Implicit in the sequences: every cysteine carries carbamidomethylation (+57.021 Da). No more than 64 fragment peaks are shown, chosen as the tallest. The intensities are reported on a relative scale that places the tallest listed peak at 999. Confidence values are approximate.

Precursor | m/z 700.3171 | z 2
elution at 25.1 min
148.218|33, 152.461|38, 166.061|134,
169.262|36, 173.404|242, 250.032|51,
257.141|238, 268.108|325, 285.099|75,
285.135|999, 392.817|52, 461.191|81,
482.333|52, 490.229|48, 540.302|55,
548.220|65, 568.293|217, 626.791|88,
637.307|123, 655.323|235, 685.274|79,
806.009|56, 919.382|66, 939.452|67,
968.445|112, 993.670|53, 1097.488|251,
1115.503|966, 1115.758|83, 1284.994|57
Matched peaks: 461.191: y4 | 548.220: y5 +S | 685.274: y6 +H | 919.382: y8 +SF | 1115.503: y10 +PV | 285.135: b2 +FH | 568.293: b5 +PVS | 939.452: b8 +FHS | 626.791: b11^2+ +PTD | 1097.488: y10-H2O | 257.141: a2 | 655.323: int. PVSFHS
Possible identities:
1. FHPVSFHSPTDE [secure]
Elemental formula: C64H86N16O20; Theoretical neutral mass: 1398.6204 Da; Error: -0.6 ppm; Bond coverage: 7 of 11; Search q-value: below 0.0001; Species: Ferrimicrobium acidiphilum; Order not fixed by the main ion series: F1-H2, P3-V4, P9-D11

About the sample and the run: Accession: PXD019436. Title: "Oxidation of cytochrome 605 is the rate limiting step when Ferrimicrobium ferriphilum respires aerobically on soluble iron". The sample comes from Ferrimicrobium acidiphilum DSM 19497. Experimental condition: strain: DSM 19497; material: cells. Enzymatic digestion was performed using trypsin. Fragmentation was carried out by HCD, with Orbitrap Fusion as the instrument.